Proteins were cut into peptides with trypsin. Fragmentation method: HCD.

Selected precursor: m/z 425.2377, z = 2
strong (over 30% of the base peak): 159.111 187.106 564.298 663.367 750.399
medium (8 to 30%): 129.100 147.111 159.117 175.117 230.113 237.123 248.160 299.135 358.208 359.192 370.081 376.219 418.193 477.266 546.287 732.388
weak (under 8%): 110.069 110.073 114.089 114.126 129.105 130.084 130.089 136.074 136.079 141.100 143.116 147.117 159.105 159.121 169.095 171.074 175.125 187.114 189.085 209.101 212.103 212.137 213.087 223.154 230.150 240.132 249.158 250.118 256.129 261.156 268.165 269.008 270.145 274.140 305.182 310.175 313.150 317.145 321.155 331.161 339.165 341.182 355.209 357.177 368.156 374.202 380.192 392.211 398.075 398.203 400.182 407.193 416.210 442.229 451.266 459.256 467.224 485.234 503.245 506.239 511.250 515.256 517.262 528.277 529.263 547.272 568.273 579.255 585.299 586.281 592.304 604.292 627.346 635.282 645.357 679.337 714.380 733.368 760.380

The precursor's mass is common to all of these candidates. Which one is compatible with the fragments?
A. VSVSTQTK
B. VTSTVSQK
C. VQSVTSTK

Option A.

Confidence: almost certain
Assignments:
mz,ion
130.084,y1-NH3+
147.111,y1+
159.111,a2+
169.095,b2-H2O+
171.074,internal ST-H2O
187.106,b2+
189.085,internal ST
212.103,internal TQ-H2O
230.113,internal TQ
230.150,y2-H2O+
248.160,y2+
268.165,b3-H2O+
274.140,y5-NH3++
299.135,internal STQ-H2O
313.150,internal TQT-H2O
317.145,internal STQ
331.161,internal TQT
358.208,y3-H2O+
359.192,y3-NH3+
376.219,y3+
418.193,internal STQT
459.256,y4-H2O+
477.266,y4+
546.287,y5-H2O+
547.272,y5-NH3+
564.298,y5+
645.357,y6-H2O+
663.367,y6+
732.388,y7-H2O+
733.368,y7-NH3+
750.399,y7+